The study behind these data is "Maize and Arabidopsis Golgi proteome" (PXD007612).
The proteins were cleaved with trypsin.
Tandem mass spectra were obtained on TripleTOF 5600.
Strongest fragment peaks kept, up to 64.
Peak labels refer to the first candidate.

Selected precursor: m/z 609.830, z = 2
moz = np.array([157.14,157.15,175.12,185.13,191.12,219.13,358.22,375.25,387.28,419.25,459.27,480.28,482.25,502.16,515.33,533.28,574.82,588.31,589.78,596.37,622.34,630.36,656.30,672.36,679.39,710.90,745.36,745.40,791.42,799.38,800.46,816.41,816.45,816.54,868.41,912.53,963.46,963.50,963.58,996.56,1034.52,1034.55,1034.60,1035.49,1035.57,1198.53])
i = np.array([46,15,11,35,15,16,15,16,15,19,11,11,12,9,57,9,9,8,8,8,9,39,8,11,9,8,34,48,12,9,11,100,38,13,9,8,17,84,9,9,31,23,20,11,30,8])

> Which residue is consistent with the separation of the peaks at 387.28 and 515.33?
The two peaks differ by 128.05; this matches glutamine (Q), residue mass 128.06.

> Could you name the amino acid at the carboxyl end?
Arginine (R).

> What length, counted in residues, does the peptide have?
11 residues.

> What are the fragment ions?
157.14: a2, 175.12: y1, 185.13: b2, 387.28: y3, 482.25: y8^2, 515.33: y4, 630.36: y5, 745.40: y6, 799.38: y7-NH3, 816.41: y7, 963.50: y8, 1034.52: y9

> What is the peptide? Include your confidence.
  ALAFADDQVLR - 0.99

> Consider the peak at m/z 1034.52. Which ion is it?
m/z 1034.52 is due to y9, that is, the last 9 residues (AFADDQVLR), charge 1+.